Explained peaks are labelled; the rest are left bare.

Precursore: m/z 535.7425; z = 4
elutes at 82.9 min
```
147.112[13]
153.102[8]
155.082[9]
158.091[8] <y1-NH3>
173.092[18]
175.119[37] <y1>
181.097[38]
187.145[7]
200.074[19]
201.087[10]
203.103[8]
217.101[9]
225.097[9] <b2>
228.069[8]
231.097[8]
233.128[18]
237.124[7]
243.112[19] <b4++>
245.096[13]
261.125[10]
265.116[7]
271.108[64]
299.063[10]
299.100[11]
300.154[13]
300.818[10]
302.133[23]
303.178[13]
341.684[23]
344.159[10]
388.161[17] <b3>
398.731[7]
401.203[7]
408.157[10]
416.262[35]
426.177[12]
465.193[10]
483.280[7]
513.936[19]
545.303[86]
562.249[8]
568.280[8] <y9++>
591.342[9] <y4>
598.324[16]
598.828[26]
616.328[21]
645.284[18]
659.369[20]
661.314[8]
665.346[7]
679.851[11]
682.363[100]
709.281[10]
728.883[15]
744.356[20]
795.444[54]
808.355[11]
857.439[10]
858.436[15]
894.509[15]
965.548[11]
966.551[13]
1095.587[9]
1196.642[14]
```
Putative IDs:
- SHYPFEDEDGC[+57.0215]VIYRPR (probable)
Elemental formula: C94H134N26O30S | Calculated monoisotopic mass: 2138.9480 Da | Error: -3.3 ppm | Organism: Rattus norvegicus | Measured neutral mass: 2138.941 Da
Likely co-fragmented peptide: M[+15.9949]PYTEAVIHEIQR [z=3] - 245.096 -> b2, 303.178 -> y2, 408.157 -> b3, 416.262 -> y3, 545.303 -> y4, 682.363 -> y5, 709.281 -> b6, 795.444 -> y6, 808.355 -> b7, 894.509 -> y7, 965.548 -> y8

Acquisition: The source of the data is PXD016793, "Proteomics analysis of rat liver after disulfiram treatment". Source organism: Rattus norvegicus. Experimental condition: strain: Sprague-Dawley; material: liver; treatment: none (standard diet alone); dose: 0 mg/kg body weight; medium: standard diet; time: 12 weeks. Protein cleavage by trypsin. Acquisition details: instrument Q Exactive, fragmentation HCD.